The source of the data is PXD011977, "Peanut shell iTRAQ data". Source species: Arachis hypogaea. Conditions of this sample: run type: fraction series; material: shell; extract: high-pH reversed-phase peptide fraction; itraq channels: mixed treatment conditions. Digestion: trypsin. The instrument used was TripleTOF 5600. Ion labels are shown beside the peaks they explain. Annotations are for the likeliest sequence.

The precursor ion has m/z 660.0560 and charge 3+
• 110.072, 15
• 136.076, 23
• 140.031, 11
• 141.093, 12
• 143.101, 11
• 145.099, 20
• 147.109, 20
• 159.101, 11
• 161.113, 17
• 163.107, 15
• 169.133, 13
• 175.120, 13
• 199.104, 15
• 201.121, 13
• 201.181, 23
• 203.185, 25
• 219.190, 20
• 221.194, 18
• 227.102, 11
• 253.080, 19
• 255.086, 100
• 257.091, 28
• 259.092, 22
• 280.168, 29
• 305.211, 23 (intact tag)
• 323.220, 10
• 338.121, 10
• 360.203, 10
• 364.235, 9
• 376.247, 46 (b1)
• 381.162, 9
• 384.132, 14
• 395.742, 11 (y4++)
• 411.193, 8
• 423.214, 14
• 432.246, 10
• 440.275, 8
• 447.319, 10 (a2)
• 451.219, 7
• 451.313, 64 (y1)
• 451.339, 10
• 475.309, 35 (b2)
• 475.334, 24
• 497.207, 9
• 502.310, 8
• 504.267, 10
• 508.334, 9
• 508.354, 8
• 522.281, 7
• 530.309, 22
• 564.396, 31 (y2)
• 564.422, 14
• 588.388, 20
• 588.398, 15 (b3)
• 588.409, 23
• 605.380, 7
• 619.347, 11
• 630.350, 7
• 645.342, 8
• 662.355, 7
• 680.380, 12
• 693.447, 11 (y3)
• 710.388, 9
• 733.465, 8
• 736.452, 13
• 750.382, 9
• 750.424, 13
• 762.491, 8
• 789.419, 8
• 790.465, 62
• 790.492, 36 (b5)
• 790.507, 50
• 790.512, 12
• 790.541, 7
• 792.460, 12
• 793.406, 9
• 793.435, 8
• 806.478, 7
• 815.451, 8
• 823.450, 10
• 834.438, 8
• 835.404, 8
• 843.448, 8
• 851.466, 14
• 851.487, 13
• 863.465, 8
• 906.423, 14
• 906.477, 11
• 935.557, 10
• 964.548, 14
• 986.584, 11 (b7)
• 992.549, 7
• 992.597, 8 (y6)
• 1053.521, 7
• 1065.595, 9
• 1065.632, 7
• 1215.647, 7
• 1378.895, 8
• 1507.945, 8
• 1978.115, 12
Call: (itraq8)-AVIAMPVTTPEIK(itraq8) (0.99)
Chemical formula: C76[13C]14H156N20[15N]2O24S; Precursor error: -16.8 ppm; Explained intensity: 19%; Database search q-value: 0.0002; Protein: Threonine dehydratase (Ahy_A02g005563, A0A445E735); Residues: 214-226; Protein's organism: Arachis hypogaea; Neutral mass: 1977.146 Da; Residues the ladder does not order: A4-M5, P6-V7